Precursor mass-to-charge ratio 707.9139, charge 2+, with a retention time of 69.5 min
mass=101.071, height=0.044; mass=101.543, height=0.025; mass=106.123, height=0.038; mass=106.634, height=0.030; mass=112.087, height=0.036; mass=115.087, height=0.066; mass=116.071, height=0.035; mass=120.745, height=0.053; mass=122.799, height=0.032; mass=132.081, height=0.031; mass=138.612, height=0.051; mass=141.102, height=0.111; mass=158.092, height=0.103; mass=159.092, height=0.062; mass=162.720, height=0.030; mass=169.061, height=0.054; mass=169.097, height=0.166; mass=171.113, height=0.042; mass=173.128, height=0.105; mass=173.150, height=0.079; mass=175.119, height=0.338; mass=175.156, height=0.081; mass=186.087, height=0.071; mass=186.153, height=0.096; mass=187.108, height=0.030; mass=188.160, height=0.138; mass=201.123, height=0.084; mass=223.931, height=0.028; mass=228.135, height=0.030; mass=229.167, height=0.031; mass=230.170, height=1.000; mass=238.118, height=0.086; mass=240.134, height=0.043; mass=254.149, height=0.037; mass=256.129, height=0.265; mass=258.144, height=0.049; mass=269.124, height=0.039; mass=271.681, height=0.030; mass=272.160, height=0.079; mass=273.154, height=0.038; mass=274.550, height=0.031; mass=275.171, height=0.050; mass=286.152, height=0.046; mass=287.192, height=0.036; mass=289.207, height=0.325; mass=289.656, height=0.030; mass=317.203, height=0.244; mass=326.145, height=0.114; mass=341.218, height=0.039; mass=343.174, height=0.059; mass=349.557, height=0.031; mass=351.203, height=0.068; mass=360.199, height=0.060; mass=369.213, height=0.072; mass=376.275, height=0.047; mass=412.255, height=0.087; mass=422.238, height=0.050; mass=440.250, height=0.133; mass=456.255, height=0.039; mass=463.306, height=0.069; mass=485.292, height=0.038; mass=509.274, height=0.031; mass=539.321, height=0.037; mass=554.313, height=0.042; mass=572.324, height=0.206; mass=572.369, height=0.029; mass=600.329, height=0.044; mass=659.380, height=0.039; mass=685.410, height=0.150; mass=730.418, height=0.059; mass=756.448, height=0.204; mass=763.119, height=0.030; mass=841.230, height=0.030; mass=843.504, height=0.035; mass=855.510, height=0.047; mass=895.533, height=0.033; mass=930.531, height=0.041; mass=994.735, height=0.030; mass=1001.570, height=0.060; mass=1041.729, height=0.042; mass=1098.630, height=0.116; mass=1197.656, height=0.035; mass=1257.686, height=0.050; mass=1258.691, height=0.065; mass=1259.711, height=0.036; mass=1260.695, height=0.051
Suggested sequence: (tmt)-SPASLAVSLGQR - 99%
Formula: C58[13C]4H108N17[15N]O19; Theoretical neutral mass: 1413.8143 Da; Explained intensity: 59%; Bond coverage: 9 of 11; Specificity: one end was not made by the enzyme; Residues whose order the peaks leave open: S8-L9, G10-Q11
Assigned peaks: 101.071 Q immonium, 112.087 R-NH3 immonium, 158.092 y1-NH3, 175.119 y1, 230.170 whole tag, 238.118 internal PAS-H2O, 240.134 internal AVS-H2O, 254.149 internal ASL-H2O, 256.129 internal PAS, 258.144 internal AVS, 272.160 internal ASL, 286.152 y2-NH3, 289.207 a1, 317.203 b1, 343.174 y3-NH3, 360.199 y3, 369.213 internal PASL, 440.250 internal PASLA, 456.255 y4-NH3, 485.292 b3, 539.321 internal PASLAV, 554.313 b4-H2O, 572.324 b4, 659.380 y6, 685.410 b5, 730.418 y7, 756.448 b6, 843.504 y8, 855.510 b7, 930.531 y9, 1001.570 y10, 1098.630 y11

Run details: The sample under study is from Homo sapiens. Recorded for this sample: strain: HEK293; material: cell lysate; treatment: anti-myc co-immunoprecipitation (PMP22 bait); extract: anti-myc immunoprecipitate; method: TMT 6-plex, MudPIT LC-MS/MS. The proteins had been digested by trypsin. Fragmentation was done with HCD.